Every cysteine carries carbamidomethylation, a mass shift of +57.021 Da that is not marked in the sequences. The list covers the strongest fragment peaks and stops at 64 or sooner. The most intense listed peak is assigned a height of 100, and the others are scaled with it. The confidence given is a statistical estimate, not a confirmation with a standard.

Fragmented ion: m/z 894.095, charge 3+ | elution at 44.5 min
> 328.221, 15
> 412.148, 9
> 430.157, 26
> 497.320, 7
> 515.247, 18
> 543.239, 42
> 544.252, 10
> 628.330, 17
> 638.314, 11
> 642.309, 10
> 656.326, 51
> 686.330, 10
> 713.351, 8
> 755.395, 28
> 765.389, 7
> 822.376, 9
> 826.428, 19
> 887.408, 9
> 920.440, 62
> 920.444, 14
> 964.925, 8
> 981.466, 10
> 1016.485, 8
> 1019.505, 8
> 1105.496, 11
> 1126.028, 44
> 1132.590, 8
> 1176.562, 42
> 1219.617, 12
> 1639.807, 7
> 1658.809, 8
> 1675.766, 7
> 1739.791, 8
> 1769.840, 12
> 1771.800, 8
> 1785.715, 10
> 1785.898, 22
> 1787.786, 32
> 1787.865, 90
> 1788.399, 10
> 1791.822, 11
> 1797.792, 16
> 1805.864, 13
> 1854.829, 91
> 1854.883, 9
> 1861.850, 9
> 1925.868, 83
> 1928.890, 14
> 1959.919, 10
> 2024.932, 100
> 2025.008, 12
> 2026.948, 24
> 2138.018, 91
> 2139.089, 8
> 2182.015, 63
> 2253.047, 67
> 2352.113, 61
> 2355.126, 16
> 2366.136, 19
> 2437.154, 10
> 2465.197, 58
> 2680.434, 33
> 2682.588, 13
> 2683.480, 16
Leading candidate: AGDADIIVAGGMENM(ox)SLVPHYYNAR
Confidence: 65%
Next best: AGDADIIVAGGM(ox)ENMSLVPHYYNAR (30%)
Too few site-determining ions to place the modification firmly.
Measured neutral mass: 2679.263 Da
Peak identities, taking the likeliest candidate: 2024.932 y18+ | 1854.829 y16+ | 2138.018 y19+ | 1925.868 y17+ | 920.440 y7+ | 656.326 b7+ | 543.239 b6+ | 755.395 b8+ | 430.157 b5+ | 826.428 b9+ | 2366.136 y21+ | 515.247 a6+ | 628.330 a7+ | 1797.792 y15+ | 1219.617 y10+ | 638.314 b7-H2O+ | 686.330 y5+ | 2437.154 y22+ | 412.148 b5-H2O+ | 1132.590 y9+ | 1019.505 y8+

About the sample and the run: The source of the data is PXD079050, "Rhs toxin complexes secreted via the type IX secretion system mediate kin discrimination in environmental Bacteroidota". organism=Chryseobacterium nematophagum. The proteins were cleaved with trypsin. For these measurements the instrument was timsTOF HT.